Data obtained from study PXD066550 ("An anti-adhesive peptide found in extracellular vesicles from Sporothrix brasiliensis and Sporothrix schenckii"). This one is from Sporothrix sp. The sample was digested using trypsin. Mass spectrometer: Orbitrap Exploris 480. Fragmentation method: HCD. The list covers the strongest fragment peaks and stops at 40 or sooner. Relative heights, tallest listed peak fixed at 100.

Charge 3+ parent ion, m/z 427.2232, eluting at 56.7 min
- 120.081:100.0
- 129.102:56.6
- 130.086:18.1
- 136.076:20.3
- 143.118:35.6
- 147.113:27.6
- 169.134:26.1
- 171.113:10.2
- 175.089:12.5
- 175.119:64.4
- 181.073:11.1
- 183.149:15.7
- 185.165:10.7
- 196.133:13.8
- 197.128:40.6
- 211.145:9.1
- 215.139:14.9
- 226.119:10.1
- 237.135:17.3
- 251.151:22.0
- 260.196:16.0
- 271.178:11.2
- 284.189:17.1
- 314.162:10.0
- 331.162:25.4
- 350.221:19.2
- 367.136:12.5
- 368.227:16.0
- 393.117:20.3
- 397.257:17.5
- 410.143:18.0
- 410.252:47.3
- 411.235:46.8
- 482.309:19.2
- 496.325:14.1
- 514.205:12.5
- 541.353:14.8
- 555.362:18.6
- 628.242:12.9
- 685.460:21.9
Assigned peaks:
| m/z | ion |
|---|---|
| 120.081 | imm F |
| 129.102 | y1-H2O |
| 130.086 | y1-NH3 |
| 147.113 | y1 |
| 181.073 | b1 |
| 260.196 | y2 |
| 350.221 | int. IVH |
| 397.257 | y3 |
| 410.143 | b4 |
| 496.325 | y4 |
Sequence: (+43.01)-HDGGFNIVHLK
Conf.: 0.75